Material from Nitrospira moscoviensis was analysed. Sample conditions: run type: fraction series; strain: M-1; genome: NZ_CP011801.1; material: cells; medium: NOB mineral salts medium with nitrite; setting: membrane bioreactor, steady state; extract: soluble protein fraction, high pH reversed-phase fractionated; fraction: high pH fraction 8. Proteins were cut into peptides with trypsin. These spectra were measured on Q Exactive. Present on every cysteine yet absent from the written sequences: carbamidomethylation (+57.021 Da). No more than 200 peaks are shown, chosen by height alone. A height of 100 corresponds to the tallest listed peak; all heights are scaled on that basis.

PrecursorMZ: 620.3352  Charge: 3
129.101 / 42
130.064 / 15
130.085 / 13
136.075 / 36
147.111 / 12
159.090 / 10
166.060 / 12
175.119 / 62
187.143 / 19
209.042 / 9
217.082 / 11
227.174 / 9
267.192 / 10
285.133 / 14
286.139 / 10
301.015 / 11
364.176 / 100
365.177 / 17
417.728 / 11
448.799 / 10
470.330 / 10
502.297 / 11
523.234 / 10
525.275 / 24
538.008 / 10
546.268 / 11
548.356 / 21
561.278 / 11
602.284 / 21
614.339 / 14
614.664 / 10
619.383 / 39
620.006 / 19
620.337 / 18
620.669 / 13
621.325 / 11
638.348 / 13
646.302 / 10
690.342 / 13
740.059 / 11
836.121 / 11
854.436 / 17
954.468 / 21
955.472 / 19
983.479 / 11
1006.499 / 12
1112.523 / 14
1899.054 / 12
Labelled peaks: y1 +R 175.119 | y4 +FLI 548.356 | b5 525.275 | b8 +LTD 854.436 | b9 +E 983.479 | b10 +E 1112.523 | precursor-H2O+++ 614.339 | precursor-NH3+++ 614.664 | precursor+++ 620.337 | precursor+++ isotope 620.669
Call: RPAAELTDEEKAFLIR, probability 90%
PTMs: none | Molecular formula: C82H135N23O26 | Calculated monoisotopic mass: 1857.9949 Da | Explained intensity: 24% | Cleavages seen: 6 of 15 | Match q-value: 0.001 | Protein match: Glycoside hydrolase, family 57 (NITMOv2_3743, A0A0K2GH10) | Organism: Nitrospira moscoviensis